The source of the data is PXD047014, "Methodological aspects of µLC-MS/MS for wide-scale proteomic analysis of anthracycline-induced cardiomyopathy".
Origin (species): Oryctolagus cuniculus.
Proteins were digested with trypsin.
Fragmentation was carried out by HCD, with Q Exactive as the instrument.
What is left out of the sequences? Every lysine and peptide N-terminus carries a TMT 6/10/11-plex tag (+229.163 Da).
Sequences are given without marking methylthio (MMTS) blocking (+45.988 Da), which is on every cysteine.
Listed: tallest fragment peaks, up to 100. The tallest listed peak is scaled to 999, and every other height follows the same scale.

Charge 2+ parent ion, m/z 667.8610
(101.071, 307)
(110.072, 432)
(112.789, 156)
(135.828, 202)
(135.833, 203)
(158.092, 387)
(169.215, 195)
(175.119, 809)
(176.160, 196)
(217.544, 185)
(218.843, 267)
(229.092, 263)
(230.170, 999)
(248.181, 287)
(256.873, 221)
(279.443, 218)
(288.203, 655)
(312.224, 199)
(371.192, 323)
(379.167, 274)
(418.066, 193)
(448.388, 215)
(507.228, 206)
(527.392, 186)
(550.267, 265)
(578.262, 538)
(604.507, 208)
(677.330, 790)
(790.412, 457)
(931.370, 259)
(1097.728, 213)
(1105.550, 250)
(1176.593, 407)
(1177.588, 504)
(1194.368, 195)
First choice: CQAVIQELR
Match confidence: low, 50%
Next best: CQAVLQELR - low, 50%
The I/L forms fit the peaks equally well.
Observed mass: 1333.707 Da
Fragment ions for the first candidate: imm(Q) = 101.071; y1-NH3+ = 158.092; y1+ = 175.119; tag ion = 230.170; y2+ = 288.203; int(IQE) = 371.192; b1+ = 379.167; b2+ = 507.228; a3+ = 550.267; b3+ = 578.262; b4+ = 677.330; b5+ = 790.412